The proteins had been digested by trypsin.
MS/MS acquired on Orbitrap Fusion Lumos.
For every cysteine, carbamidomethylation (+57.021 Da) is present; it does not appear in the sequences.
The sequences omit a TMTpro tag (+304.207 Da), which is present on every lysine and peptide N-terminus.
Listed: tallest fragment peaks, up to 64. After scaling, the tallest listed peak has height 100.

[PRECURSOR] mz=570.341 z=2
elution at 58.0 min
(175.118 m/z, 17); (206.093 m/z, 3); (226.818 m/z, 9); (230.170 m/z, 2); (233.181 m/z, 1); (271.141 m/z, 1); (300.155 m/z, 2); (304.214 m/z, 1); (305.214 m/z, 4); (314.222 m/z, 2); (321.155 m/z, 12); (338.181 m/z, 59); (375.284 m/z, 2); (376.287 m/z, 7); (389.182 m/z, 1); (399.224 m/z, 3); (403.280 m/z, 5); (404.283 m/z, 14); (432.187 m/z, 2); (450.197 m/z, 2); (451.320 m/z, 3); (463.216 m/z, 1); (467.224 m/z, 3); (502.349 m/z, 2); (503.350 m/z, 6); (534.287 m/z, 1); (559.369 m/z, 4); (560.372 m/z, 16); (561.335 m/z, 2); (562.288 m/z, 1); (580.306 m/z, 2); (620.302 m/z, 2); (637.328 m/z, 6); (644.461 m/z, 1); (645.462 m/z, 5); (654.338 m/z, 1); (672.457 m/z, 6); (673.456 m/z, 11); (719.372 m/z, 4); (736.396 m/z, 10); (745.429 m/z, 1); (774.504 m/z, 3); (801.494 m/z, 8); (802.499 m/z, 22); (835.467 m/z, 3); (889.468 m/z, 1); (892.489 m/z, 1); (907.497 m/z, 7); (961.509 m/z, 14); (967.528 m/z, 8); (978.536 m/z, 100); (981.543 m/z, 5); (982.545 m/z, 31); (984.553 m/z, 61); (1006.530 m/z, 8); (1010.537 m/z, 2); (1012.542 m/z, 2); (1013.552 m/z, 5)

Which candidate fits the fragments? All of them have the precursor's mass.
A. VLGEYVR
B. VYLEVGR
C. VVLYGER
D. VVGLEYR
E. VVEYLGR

D - VVGLEYR.

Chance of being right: 99%
Interpreted peaks:
175.118  y1
338.181  y2
467.224  y3
580.306  y4
637.328  y5
736.396  y6
404.283  b1
503.350  b2
560.372  b3
673.456  b4
802.499  b5
321.155  y2-17
450.197  y3-17
620.302  y5-17
719.372  y6-17
376.287  a1
645.462  a4
774.504  a5
561.335  precursor-18^2
300.155  int. GLE
399.224  int. VGLE
463.216  int. GLEY
305.214  cleaved tag